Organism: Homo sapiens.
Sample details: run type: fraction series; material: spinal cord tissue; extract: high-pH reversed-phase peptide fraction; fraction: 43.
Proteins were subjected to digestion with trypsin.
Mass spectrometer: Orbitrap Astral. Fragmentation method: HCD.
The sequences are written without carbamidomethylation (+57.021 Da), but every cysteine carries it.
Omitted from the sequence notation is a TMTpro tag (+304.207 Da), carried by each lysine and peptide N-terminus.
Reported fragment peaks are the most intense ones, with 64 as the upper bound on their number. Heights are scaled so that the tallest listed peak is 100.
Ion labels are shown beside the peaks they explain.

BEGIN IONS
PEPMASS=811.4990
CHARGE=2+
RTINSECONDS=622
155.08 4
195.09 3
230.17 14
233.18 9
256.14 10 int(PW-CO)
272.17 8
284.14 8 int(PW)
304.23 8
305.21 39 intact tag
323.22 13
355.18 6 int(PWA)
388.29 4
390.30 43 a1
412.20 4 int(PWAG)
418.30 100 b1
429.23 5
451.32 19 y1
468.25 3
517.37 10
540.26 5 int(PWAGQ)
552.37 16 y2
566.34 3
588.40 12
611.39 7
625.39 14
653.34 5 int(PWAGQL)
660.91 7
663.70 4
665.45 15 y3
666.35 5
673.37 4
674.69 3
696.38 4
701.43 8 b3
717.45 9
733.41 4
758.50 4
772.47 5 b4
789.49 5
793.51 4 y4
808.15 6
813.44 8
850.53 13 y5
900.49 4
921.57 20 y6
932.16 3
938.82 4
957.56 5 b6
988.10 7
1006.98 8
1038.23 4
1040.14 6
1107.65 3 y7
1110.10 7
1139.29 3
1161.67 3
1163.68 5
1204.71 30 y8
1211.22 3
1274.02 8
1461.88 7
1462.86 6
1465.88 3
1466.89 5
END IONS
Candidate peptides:
1. LPWAGQLTK: firm, 99%
PTMs: only the fixed ones | Chemical formula: C64[13C]14H126N14[15N]4O18 | Theoretical neutral mass: 1620.9849 Da | Precursor mass error: -0.9 ppm | Explained intensity: 58% | Backbone bonds with an ion: 8 of 8 | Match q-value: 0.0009 | Observed mass: 1620.983 Da